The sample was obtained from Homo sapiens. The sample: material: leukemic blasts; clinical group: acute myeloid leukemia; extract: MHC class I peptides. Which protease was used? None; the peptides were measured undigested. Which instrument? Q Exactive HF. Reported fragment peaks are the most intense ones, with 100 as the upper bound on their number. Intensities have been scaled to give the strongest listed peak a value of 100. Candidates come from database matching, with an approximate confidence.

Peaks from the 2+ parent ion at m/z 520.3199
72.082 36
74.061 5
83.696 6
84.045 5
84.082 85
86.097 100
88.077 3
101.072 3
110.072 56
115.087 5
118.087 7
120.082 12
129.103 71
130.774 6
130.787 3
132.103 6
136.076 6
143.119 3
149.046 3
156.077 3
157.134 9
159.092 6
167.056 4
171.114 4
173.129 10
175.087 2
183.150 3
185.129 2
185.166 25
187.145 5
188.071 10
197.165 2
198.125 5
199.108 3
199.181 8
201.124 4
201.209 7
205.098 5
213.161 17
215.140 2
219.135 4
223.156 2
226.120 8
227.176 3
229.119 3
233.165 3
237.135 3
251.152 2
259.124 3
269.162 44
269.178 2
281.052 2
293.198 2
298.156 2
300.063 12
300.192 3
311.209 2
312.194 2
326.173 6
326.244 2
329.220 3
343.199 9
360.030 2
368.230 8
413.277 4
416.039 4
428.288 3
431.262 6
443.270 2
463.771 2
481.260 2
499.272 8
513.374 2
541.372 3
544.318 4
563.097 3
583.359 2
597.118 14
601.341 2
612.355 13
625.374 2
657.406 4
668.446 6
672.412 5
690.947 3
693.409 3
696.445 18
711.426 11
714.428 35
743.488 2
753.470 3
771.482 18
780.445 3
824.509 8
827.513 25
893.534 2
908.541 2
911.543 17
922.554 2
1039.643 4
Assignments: 72.082 (imm V), 84.082 (imm K-NH3), 86.097 (imm L/I), 110.072 (imm H), 132.103 (y1), 198.125 (b2-H2O), 199.108 (b2-NH3), 251.152 (y2-H2O), 269.162 (y2), 300.192 (internal-SIV), 311.209 (b3-H2O), 312.194 (b3-NH3), 326.244 (internal-IVI), 329.220 (b3), 368.230 (y3), 413.277 (internal-SIVI), 428.288 (b4), 443.270 (internal-VIMV), 481.260 (y4-H2O), 499.272 (y4), 513.374 (a5), 541.372 (b5), 612.355 (y5), 672.412 (b6), 711.426 (y6), 743.488 (a7), 753.470 (b7-H2O), 771.482 (b7), 824.509 (y7), 893.534 (y8-H2O), 908.541 (b8), 911.543 (y8), 1039.643 (prec)
Call: KSIVIMVHI
Estimated probability: 99%
Chemical formula: C48H86N12O11S; Calculated mass: 1038.6260 Da; Share of listed intensity explained: 50%; Bonds covered: 8 of 8; Precursor neutral mass: 1038.625 Da; Stretches of unproven order: none